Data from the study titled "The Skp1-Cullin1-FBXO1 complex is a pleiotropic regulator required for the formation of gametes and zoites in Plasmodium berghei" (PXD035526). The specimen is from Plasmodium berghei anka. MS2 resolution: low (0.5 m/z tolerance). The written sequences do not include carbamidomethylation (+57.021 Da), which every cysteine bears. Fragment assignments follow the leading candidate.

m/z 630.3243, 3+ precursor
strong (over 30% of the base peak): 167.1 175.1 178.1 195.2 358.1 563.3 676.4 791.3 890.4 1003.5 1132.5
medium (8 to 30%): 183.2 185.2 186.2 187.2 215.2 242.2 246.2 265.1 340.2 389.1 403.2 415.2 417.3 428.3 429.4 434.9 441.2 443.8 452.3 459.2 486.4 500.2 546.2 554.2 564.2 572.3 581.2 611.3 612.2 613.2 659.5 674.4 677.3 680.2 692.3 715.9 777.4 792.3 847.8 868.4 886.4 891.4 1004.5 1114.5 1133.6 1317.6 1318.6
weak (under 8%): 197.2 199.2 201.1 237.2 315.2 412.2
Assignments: {"y1 +R": 175.1, "y3 +LD": 403.2, "y4 +C": 563.3, "y5 +I": 676.4, "y6 +D": 791.3, "y7 +V": 890.4, "y8 +I": 1003.5, "y9 +E": 1132.5, "y11 +GK": 1317.6, "y11 2+": 659.5, "y12 2+ +I": 715.9, "y14 2+ +YT": 847.8, "b2 +GH": 195.2, "b3 +Y": 358.1, "b4 +T": 459.2, "b5 +I": 572.3, "b6 2+ +G": 315.2, "b8 +KE": 886.4, "b8 2+": 443.8, "b9 2+ +I": 500.2, "y9-H2O": 1114.5, "b3-H2O": 340.2, "b4-H2O": 441.2, "b5-H2O": 554.2, "b8-H2O": 868.4, "b8-H2O 2+": 434.9, "a2": 167.1, "b6-H2O or y15 3+": 611.3, "y4 iso1": 564.2, "y5 iso1": 677.3, "y6 iso1": 792.3, "y7 iso1": 891.4, "y8 iso1": 1004.5, "y9 iso1": 1133.6, "y11 iso1": 1318.6}
Interpretation: GHYTIGKEIVDICLDR (99%)
Calculated mass: 1887.9513 Da; Precursor error: -0.1 ppm; Precursor neutral mass: 1887.951 Da; Residues whose order the peaks leave open: G1-H2, L14-D15